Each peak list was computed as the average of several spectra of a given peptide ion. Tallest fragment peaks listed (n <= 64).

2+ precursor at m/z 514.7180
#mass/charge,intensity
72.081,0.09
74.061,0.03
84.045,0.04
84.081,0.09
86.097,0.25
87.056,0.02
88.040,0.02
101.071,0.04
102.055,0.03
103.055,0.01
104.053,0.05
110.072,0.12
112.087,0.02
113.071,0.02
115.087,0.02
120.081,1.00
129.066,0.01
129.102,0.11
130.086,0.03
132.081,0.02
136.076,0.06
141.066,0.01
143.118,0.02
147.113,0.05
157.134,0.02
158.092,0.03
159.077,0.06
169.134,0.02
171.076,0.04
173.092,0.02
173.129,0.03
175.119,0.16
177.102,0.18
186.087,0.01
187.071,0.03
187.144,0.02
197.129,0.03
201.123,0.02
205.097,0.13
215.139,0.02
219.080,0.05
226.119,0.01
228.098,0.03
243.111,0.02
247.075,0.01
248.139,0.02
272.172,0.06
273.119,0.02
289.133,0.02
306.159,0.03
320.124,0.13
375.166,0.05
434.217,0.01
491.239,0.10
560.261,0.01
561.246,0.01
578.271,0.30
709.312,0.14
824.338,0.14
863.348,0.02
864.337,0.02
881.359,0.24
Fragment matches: imm. Q-NH3 84.045; imm. Q 101.071; imm. M 104.053; imm. R-NH3 112.087; imm. F 120.081; y1-NH3 158.092; y1 175.119; a2 177.102; int(GQ) 186.087; b2 205.097; int(MS) 219.080; int(N(+0.98)M) 247.075; int(SGQ) 273.119; y2-NH3 289.133; y2 306.159; b3 320.124; y3 434.217; y4 491.239; y5-H2O 560.261; y5-NH3 561.246; y5 578.271; y6 709.312; y7 824.338; y8-H2O 863.348; y8-NH3 864.337; y8 881.359
Putative peptide: FGN(+0.98)MSGQMR (confident, 99%)
PTMs: deamidation on N3
Backbone bonds with an ion: 8 of 8
Source protein: NAD(P)H dehydrogenase (quinone) (wrbA, P0A8G6)
Residues: 80-88
Organism: Escherichia coli
Residues the ladder does not order: none

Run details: Species sampled: Escherichia coli. Fragmentation by HCD.